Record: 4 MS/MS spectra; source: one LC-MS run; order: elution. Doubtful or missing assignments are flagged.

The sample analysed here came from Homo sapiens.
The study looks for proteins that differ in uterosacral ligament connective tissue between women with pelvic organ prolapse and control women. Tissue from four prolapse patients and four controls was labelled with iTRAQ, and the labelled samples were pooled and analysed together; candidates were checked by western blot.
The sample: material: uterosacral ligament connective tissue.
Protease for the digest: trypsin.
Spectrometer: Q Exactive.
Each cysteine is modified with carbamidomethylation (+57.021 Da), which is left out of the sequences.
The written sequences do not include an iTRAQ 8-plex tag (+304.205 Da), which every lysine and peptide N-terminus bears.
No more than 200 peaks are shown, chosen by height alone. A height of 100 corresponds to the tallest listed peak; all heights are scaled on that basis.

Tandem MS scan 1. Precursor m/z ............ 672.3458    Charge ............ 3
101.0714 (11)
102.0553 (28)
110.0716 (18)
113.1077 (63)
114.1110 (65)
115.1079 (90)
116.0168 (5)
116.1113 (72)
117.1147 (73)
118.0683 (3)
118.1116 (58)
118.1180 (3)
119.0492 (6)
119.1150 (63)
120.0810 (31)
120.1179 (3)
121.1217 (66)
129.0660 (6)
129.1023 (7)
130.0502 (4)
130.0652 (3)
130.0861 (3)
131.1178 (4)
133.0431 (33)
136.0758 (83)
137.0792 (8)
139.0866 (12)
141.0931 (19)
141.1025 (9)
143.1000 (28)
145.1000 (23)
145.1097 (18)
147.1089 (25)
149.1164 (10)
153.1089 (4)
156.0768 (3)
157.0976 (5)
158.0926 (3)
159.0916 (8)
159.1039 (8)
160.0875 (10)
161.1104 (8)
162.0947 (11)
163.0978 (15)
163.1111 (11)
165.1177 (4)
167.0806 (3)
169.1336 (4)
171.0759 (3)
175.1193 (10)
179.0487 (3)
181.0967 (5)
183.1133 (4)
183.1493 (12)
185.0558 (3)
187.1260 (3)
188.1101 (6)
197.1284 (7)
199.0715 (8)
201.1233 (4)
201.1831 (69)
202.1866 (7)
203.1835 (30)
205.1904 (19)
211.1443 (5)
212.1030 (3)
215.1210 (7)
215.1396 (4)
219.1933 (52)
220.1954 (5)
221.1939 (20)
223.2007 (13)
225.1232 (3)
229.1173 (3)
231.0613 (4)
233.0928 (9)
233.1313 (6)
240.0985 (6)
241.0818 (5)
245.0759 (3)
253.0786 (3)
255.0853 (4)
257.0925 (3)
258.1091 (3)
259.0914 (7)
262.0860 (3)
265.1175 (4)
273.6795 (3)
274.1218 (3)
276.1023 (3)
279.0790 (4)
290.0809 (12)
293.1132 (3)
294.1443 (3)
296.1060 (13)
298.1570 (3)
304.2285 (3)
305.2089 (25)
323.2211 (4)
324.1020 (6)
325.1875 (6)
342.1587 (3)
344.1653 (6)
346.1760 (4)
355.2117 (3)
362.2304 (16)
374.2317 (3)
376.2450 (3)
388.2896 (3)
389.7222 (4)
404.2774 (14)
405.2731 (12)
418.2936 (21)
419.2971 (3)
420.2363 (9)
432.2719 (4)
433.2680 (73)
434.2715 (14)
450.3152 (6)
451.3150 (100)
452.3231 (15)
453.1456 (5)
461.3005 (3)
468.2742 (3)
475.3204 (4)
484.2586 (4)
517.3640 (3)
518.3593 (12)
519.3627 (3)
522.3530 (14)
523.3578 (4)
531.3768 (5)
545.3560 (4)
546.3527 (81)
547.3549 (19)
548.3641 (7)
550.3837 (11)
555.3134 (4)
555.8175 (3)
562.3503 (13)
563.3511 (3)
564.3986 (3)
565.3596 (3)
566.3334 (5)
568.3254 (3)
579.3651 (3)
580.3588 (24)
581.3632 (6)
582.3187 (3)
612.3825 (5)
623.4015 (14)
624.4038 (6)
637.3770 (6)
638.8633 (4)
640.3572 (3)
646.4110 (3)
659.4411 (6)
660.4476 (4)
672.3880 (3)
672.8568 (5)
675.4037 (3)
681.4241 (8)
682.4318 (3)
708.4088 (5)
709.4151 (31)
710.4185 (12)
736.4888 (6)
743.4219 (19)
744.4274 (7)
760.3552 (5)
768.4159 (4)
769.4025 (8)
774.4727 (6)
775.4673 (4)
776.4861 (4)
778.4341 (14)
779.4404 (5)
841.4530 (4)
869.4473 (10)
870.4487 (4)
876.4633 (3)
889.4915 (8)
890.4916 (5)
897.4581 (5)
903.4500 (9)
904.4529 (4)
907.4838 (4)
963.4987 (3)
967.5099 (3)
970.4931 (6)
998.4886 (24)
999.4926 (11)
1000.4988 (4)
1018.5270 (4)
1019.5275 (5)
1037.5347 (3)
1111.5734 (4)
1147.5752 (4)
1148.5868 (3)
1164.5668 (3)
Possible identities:
1) GALYCELCYEK at M+1 (very strong, 99%)
Mods: only the fixed ones; Matched intensity: 52%; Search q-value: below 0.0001
Interpreted peaks: imm. E at 102.0553, tag reporter at 113.1077, tag reporter at 114.1110, tag reporter at 115.1079, tag reporter at 116.1113, tag reporter at 117.1147, tag reporter at 118.1116, tag reporter at 118.1180, tag reporter at 119.1150, tag reporter at 120.1179, tag reporter at 121.1217, imm. C(cam) at 133.0431, imm. Y at 136.0758, imm. Y isotope at 137.0792, cleaved tag at 305.2089, b1 at 362.2304, a2 at 405.2731, b2 at 433.2680, b2 isotope at 434.2715, y1 at 451.3150, a3 at 518.3593, a3 isotope at 519.3627, b3 at 546.3527, b3 isotope at 547.3549, y2-H2O at 562.3503, y2-H2O isotope at 563.3511, y2 at 580.3588, y2 isotope at 581.3632, a4 at 681.4241, a4 isotope at 682.4318, b4 at 709.4151, b4 isotope at 710.4185, y3 at 743.4219, y3 isotope at 744.4274, a5 at 841.4530, b5 at 869.4473, b5 isotope at 870.4487, y4 at 903.4500, y4 isotope at 904.4529, a6 at 970.4931, b6 at 998.4886, b6 isotope at 999.4926, b6 2nd isotope at 1000.4988, b7 at 1111.5734

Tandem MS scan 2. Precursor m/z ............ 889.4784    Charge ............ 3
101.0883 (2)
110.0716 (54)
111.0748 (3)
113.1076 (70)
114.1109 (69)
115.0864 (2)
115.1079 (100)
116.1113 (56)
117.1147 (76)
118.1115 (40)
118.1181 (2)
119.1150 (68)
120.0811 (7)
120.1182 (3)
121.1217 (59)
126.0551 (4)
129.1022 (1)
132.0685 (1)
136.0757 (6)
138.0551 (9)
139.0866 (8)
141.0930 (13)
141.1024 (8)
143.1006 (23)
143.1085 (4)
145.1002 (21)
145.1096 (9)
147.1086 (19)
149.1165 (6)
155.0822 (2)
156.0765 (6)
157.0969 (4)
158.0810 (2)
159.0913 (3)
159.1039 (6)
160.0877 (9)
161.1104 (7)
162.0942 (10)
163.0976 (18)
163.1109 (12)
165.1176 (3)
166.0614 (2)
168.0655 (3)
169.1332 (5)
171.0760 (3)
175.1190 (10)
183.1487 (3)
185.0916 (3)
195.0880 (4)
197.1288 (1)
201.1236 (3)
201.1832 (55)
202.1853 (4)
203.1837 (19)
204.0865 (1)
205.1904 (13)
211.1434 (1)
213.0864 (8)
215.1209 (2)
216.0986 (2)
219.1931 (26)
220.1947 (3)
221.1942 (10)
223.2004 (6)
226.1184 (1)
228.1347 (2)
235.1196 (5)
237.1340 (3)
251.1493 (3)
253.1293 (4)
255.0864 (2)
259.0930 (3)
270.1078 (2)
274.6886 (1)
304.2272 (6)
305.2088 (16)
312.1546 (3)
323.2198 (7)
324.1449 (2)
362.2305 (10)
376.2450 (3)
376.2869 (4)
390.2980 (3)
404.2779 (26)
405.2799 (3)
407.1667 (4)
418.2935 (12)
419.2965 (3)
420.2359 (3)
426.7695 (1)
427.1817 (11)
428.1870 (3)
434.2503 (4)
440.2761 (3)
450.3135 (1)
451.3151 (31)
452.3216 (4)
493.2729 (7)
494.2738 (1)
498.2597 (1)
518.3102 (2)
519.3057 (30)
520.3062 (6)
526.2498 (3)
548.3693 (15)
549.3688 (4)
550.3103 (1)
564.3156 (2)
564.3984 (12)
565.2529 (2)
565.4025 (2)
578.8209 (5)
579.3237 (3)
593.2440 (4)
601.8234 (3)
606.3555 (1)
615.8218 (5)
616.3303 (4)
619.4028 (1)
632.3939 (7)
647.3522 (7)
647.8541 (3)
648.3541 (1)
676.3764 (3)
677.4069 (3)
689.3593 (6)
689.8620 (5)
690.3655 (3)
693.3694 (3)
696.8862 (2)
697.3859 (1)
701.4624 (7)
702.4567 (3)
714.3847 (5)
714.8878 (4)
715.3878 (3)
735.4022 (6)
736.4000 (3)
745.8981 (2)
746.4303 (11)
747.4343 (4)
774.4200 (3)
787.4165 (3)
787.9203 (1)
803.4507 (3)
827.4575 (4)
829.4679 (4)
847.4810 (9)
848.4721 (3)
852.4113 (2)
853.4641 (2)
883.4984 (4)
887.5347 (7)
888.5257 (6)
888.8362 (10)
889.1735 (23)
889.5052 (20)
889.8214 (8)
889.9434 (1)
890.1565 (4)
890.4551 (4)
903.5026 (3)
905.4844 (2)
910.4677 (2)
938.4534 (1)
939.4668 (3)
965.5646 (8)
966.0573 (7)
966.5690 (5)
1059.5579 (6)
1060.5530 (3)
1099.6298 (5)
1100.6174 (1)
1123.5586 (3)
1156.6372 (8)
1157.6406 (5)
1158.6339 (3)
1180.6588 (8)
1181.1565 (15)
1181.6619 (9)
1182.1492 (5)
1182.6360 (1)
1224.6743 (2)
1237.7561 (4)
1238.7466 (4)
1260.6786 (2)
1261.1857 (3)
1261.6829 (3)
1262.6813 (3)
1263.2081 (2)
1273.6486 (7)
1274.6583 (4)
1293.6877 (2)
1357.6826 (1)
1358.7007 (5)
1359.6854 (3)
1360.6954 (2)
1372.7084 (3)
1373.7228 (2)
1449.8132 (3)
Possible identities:
1) VDINTPDVDVHGPDWHLK at M+1 (very strong, 99%)
Mods: only the fixed ones; Matched intensity: 52%; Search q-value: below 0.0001
Interpreted peaks: imm. H at 110.0716, imm. H isotope at 111.0748, tag reporter at 113.1076, tag reporter at 114.1109, tag reporter at 115.1079, tag reporter at 116.1113, tag reporter at 117.1147, tag reporter at 118.1115, tag reporter at 118.1181, tag reporter at 119.1150, tag reporter at 120.1182, tag reporter at 121.1217, imm. W at 159.0913, GPD internal at 270.1078, cleaved tag at 305.2088, PDV internal at 312.1546, a1 at 376.2869, b1 at 404.2779, b1 isotope at 405.2799, HGPD internal at 407.1667, PDVD internal at 427.1817, PDVD internal isotope at 428.1870, y1 at 451.3151, y1 isotope at 452.3216, y5-NH3++ at 493.2729, b2 at 519.3057, b2 isotope at 520.3062, PDVDV internal at 526.2498, y6++ at 550.3103, y2 at 564.3984, y2 isotope at 565.4025, y7++ at 578.8209, y7++ isotope at 579.3237, b3 at 632.3939, y8++ at 647.3522, y8++ isotope at 647.8541, y8++ 2nd isotope at 648.3541, y9++ at 696.8862, y9++ isotope at 697.3859, y3 at 701.4624, b4 at 746.4303, b4 isotope at 747.4343, b5-H2O at 829.4679, b5 at 847.4810, y4 at 887.5347, b7 at 1059.5579, b7 isotope at 1060.5530, y7 at 1156.6372, y7 isotope at 1157.6406, y7 2nd isotope at 1158.6339, b9 at 1273.6486, b9 isotope at 1274.6583, y8 at 1293.6877, b10 at 1372.7084, b10 isotope at 1373.7228

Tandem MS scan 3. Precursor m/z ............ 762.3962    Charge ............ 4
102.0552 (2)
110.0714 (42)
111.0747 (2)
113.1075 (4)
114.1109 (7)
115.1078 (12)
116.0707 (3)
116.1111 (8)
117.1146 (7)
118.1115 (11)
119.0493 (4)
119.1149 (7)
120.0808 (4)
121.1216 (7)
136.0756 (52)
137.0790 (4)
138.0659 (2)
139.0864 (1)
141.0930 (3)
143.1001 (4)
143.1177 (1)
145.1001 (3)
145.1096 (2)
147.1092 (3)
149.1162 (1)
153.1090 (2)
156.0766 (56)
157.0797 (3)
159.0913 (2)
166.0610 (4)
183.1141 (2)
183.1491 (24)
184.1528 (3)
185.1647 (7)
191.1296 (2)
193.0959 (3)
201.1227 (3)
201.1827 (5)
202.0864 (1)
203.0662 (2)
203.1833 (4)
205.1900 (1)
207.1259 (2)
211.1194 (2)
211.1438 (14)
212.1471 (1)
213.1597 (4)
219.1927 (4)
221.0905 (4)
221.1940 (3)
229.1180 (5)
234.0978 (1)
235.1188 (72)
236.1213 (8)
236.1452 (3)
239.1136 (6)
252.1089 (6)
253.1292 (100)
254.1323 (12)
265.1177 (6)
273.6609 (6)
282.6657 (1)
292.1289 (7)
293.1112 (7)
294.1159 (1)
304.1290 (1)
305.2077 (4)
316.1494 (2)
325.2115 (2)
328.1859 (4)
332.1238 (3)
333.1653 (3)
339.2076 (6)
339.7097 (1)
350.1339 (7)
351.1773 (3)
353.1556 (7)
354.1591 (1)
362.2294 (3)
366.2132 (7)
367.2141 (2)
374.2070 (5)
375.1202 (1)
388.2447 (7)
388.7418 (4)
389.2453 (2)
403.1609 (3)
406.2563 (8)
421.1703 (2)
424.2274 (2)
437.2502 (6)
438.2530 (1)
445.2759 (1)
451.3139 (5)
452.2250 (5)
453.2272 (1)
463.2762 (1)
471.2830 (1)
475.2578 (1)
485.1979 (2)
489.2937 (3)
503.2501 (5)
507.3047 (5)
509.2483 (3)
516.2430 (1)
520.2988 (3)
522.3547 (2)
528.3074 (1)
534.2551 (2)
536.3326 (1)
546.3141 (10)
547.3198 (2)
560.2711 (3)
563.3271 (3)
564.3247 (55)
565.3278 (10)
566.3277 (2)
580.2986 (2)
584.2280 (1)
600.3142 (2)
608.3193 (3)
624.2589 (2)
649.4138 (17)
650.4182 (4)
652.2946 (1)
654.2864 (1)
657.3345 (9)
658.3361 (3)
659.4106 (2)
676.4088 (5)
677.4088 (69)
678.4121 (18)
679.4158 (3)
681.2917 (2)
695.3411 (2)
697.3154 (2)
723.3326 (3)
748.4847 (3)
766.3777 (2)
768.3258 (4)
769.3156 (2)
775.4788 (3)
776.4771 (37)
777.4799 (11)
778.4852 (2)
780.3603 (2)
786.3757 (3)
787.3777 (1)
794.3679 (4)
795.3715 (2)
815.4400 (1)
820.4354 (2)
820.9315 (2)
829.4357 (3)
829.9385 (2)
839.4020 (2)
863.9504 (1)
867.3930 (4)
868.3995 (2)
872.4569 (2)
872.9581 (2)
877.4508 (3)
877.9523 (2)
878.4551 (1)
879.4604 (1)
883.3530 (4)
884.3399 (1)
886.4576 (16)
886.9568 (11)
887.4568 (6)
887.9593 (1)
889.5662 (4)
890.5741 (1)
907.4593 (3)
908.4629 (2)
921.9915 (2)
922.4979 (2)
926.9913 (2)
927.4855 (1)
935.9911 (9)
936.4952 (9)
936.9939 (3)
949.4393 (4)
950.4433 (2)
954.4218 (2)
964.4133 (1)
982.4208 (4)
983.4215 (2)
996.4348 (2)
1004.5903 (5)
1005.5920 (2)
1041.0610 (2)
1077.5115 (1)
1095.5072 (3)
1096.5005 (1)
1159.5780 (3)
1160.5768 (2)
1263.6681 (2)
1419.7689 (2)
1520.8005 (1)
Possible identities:
1) TTGIVMDSGDGVTHIVPIYEGYALPH (very strong, 99%)
Mods: only the fixed ones; Precursor error: +4.4 ppm; Matched intensity: 71%; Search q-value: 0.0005
Interpreted peaks: imm. E at 102.0552, imm. H at 110.0714, imm. H isotope at 111.0747, tag reporter at 113.1075, tag reporter at 114.1109, tag reporter at 115.1078, tag reporter at 116.1111, tag reporter at 117.1146, tag reporter at 118.1115, tag reporter at 119.1149, tag reporter at 121.1216, imm. Y at 136.0756, imm. Y isotope at 137.0790, y1-H2O at 138.0659, y1 at 156.0766, y1 isotope at 157.0797, VT-H2O internal at 183.1141, PI-CO internal at 183.1491, PI-CO internal isotope at 184.1528, IV-CO internal at 185.1647, GY-CO internal at 193.0959, VT internal at 201.1227, DS internal at 203.0662, TH-CO internal at 211.1194, PI internal at 211.1438, PI internal isotope at 212.1471, IV internal at 213.1597, GY internal at 221.0905, y2-H2O at 235.1188, y2-H2O isotope at 236.1213, TH internal at 239.1136, y2 at 253.1292, y2 isotope at 254.1323, YE-CO internal at 265.1177, GYA internal at 292.1289, YE internal at 293.1112, YE internal isotope at 294.1159, YEG-H2O internal at 332.1238, YEG internal at 350.1339, y3 at 366.2132, y3 isotope at 367.2141, PIY internal at 374.2070, b1 at 406.2563, EGYA internal at 421.1703, y4 at 437.2502, y4 isotope at 438.2530, b2-H2O at 489.2937, PIYE internal at 503.2501, b2 at 507.3047, a3 at 536.3326, b3-H2O at 546.3141, b3-H2O isotope at 547.3198, PIYEG internal at 560.2711, b3 at 564.3247, b3 isotope at 565.3278, b3 2nd isotope at 566.3277, y10++ at 580.2986, y5 at 600.3142, a4 at 649.4138, a4 isotope at 650.4182, y6 at 657.3345, y6 isotope at 658.3361, b4 at 677.4088, b4 isotope at 678.4121, b4 2nd isotope at 679.4158, PIYEGY internal at 723.3326, a5 at 748.4847, b5 at 776.4771, b5 isotope at 777.4799, b5 2nd isotope at 778.4852, y7 at 786.3757, y7 isotope at 787.3777, y8 at 949.4393, y8 isotope at 950.4433, y10 at 1159.5780, y10 isotope at 1160.5768

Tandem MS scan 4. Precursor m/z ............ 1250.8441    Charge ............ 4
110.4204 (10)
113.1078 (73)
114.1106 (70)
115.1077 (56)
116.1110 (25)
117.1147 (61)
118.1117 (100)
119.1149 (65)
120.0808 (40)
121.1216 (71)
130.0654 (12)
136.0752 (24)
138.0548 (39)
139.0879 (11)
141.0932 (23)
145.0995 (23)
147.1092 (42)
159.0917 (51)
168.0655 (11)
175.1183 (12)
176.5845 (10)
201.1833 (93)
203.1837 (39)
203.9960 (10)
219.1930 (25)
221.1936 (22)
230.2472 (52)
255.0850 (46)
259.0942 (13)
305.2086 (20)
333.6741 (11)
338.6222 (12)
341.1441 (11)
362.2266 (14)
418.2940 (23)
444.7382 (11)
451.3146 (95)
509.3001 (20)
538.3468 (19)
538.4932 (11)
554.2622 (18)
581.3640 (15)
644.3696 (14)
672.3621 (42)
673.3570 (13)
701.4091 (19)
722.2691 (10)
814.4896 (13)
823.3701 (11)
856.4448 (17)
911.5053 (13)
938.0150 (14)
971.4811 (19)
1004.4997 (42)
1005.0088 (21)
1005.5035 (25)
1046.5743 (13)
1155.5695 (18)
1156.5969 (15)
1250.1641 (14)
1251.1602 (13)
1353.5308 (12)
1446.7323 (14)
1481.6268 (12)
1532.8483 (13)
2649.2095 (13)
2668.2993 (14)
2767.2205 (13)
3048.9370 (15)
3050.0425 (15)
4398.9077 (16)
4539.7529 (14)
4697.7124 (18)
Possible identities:
1) GFYPSDIAVEWESSGQPENNYNTTPPMLDSDGSFFLYSK at M+2 (weak, 45%)
2) something else (weak, 55%)
Interpreted peaks: tag reporter at 113.1078, tag reporter at 114.1106, tag reporter at 115.1077, tag reporter at 116.1110, tag reporter at 117.1147, tag reporter at 118.1117, tag reporter at 119.1149, tag reporter at 121.1216, imm. Y at 136.0752, imm. W at 159.0917, cleaved tag at 305.2086, PEN internal at 341.1441, y1 at 451.3146, b2 at 509.3001, y2 at 538.3468, PPMLD internal at 554.2622, a3 at 644.3696, b3 at 672.3621, y3 at 701.4091, y4 at 814.4896, b5 at 856.4448, y15++ at 1004.4997, y15++ isotope at 1005.0088, y15++ 2nd isotope at 1005.5035